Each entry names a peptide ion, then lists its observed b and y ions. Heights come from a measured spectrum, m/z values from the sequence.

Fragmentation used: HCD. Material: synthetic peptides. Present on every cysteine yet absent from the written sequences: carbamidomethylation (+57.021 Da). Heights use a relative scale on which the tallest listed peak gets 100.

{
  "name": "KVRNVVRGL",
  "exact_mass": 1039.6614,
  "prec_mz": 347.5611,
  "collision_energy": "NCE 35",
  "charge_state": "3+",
  "masses": [132.102,189.123,329.206,345.224,407.256,444.293,456.791,543.361,657.404],
  "heights": [4,4,1,9,15,20,100,8,18],
  "label": ["y(1)","y(2)","y(6)^2","y(3)","y(7)^2","y(4)","y(8)^2","y(5)","y(6)"]
}

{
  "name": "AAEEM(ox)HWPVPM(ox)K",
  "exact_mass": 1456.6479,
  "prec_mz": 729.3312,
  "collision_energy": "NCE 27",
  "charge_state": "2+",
  "masses": [143.081,147.113,272.124,294.148,391.201,401.167,490.269,529.252,548.202,582.761,587.322,593.773,658.294,685.261,693.813,773.401,871.340,910.460,968.393,1057.496,1067.462,1186.538,1311.550,1315.581],
  "heights": [4,5,2,5,100,3,2,2,2,1,21,3,6,12,3,11,31,5,4,3,60,2,2,1],
  "label": ["b(2)","y(1)","b(3)","y(2)","y(3)","b(4)","y(4)","y(8)^2","b(5)","b(10)^2","y(5)","y(9)^2","y(10)^2","b(6)","y(11)^2","y(6)","b(7)","y(7)","b(8)","y(8)","b(9)","y(9)","b(11)","y(10)"]
}

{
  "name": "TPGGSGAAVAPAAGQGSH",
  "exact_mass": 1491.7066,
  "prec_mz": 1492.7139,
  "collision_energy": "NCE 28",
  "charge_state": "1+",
  "masses": [300.130,428.189,485.210,528.241,556.247,599.278,627.284,698.347,724.337,769.384,795.374,866.437,894.443,937.474,965.480,1008.511,1036.517,1065.532,1093.538,1180.571,1193.591,1237.592,1250.612,1294.613,1337.644,1391.666],
  "heights": [2,1,7,1,9,4,3,8,100,14,52,1,11,5,10,8,3,2,5,3,5,7,2,55,6,5],
  "label": ["y(3)","y(4)","y(5)","b(7)","y(6)","b(8)","y(7)","b(9)","y(8)","b(10)","y(9)","b(11)","y(10)","b(12)","y(11)","b(13)","y(12)","b(14)","y(13)","y(14)","b(15)","y(15)","b(16)","y(16)","b(17)","y(17)"]
}